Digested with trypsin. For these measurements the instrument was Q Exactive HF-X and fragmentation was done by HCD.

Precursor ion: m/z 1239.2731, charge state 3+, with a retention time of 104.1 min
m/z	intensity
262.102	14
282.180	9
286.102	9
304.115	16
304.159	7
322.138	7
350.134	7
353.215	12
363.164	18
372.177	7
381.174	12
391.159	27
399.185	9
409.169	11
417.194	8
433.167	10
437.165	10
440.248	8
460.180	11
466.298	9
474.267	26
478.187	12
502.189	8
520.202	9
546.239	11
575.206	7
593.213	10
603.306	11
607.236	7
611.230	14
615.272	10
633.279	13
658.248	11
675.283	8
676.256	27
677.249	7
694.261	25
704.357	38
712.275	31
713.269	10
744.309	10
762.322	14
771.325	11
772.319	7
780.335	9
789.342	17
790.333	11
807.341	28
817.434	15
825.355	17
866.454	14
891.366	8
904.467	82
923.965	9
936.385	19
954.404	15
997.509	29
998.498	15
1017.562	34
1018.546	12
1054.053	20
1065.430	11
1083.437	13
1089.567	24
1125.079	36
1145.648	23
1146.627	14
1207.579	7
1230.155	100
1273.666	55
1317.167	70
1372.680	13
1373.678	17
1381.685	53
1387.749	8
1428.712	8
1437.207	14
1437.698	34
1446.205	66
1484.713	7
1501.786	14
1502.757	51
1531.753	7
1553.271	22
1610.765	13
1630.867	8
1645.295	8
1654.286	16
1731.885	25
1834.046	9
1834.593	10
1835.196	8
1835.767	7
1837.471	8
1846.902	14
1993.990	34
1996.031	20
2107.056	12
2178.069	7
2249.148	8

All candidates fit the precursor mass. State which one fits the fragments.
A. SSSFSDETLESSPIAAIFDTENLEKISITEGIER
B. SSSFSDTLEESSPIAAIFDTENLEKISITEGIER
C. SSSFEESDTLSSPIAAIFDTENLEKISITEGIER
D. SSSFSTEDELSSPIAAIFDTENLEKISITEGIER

B, sequence SSSFSDTLEESSPIAAIFDTENLEKISITEGIER.

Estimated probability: 99%
Peaks accounted for: y2 304.159, y4 474.267, y5 603.306, y6 704.357, y7 817.434, y8 904.467, y9 1017.562, y10 1145.648, y12 1387.749, y13 1501.786, y14 1630.867, y15 1731.885, y15++ 866.454, y16 1846.902, y16++ 923.965, y17 1993.990, y17++ 997.509, y18 2107.056, y18++ 1054.053, y19++ 1089.567, y20 2249.148, y20++ 1125.079, y22++ 1230.155, y23++ 1273.666, y24++ 1317.167, y25++ 1381.685, y26++ 1446.205, y27++ 1502.757, y28++ 1553.271, y30++ 1654.286, b3 262.102, b4 409.169, b6 611.230, b7 712.275, b8 825.355, b9 954.404, b10 1083.437, y25-H2O++ 1372.680, y26-H2O++ 1437.207, y26-NH3++ 1437.698, y30-H2O++ 1645.295, b4-H2O 391.159, b5-H2O 478.187, b6-H2O 593.213, b7-H2O 694.261, b8-H2O 807.341, b9-H2O 936.385, b10-H2O 1065.430, a4 381.174, internal PIA 282.180, internal SSF 322.138, internal FSD 350.134, internal PIAA 353.215, internal LEE 372.177, internal SDTL 417.194, internal SFSD 437.165, internal PIAAI 466.298